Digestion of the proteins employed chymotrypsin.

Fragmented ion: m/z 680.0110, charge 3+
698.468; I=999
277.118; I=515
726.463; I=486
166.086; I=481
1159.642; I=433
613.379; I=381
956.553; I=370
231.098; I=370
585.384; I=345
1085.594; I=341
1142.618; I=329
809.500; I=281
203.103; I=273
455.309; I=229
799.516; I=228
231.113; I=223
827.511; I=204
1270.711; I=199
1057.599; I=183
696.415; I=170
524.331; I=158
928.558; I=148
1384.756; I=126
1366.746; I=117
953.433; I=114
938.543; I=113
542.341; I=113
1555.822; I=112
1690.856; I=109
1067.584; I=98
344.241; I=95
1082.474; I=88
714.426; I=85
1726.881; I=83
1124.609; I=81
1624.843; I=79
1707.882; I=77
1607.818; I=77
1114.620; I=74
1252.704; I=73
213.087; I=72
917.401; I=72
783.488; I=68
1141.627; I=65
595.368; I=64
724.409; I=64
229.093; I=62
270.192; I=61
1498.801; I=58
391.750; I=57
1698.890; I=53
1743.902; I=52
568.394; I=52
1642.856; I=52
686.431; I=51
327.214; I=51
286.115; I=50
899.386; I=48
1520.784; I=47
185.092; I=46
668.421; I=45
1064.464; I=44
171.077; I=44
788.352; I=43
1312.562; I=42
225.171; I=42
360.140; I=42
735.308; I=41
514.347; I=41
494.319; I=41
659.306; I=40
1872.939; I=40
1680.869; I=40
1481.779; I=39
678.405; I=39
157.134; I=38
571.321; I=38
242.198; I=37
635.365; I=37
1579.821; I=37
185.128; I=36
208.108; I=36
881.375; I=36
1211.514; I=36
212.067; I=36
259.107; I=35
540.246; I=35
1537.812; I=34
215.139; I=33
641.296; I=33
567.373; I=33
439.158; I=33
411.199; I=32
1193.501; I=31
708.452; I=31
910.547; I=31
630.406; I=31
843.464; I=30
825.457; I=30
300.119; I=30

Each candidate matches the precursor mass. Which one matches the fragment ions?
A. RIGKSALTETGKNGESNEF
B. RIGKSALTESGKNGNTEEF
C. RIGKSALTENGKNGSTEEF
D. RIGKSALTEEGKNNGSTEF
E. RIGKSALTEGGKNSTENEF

The answer is D.

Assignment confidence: 99%
Peaks accounted for:
166.086: y1+ +F
953.433: y9+
1082.474: y10+ +E
1211.514: y11+ +E
1312.562: y12+ +T
270.192: b2+ +RI
327.214: b3+ +G
455.309: b4+ +K
542.341: b5+ +S
613.379: b6+ +A
726.463: b7+ +L
827.511: b8+ +T
956.553: b9+ +E
1085.594: b10+ +E
1142.618: b11+ +G
1270.711: b12+ +K
1384.756: b13+ +N
1498.801: b14+ +N
1555.822: b15+ +G
1642.856: b16+ +S
1743.902: b17+ +T
1872.939: b18+ +E
277.118: y2-H2O+
1064.464: y10-H2O+
1193.501: y11-H2O+
524.331: b5-H2O+
595.368: b6-H2O+
708.452: b7-H2O+
809.500: b8-H2O+
938.543: b9-H2O+
1067.584: b10-H2O+
1124.609: b11-H2O+
1252.704: b12-H2O+
1366.746: b13-H2O+
1481.779: b14-NH3+
1537.812: b15-H2O+
1624.843: b16-H2O+
1726.881: b17-NH3+
242.198: a2+
514.347: a5+
585.384: a6+
698.468: a7+
799.516: a8+
928.558: a9+
1057.599: a10+
1114.620: a11+
157.134: int AL-CO
185.128: int AL
203.103: int TE-CO
213.087: int TE-H2O
215.139: int LT
229.093: int NN
231.098: int TE
286.115: int NNG
360.140: int TEE